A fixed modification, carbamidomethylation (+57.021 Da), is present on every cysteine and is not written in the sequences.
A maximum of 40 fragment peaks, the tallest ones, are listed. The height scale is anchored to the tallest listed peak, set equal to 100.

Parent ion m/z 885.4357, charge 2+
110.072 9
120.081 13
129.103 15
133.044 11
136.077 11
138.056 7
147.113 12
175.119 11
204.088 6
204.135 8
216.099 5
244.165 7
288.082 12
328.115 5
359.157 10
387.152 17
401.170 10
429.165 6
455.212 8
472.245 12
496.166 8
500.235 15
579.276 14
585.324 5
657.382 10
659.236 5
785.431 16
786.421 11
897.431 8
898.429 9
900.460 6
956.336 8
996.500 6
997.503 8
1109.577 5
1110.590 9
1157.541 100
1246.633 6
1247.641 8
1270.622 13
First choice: GDDVLLPCDQPSNLAR 90%
PTMs: only the fixed ones | Calculated monoisotopic mass: 1768.8414 Da | Bonds covered: 7 of 15 | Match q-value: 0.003 | Species: Homo sapiens | Precursor neutral mass: 1768.857 Da | Order not fixed by the main ion series: G1-D3, P7-C8, Q10-A15
Labelled peaks: imm(C(cam)) (133.044) | y1 (175.119) | b3 (288.082) | a4 (359.157) | b4 (387.152) | a5 (472.245) | b5 (500.235) | y10^2 (579.276) | y7 (785.431) | y8 (900.460) | y10 (1157.541) | y11 (1270.622)

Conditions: The analysed material came from Homo sapiens. Conditions of this sample: strain: primary bone marrow mesenchymal stem cells; material: extracellular vesicles from conditioned medium; treatment: 3D dynamic aggregate culture; medium: alpha-MEM with 10% EV-depleted fetal bovine serum; extract: PEG precipitation, S-trap digest, high pH reversed-phase fractionation. Proteins were digested with trypsin. Data acquired on Q Exactive HF.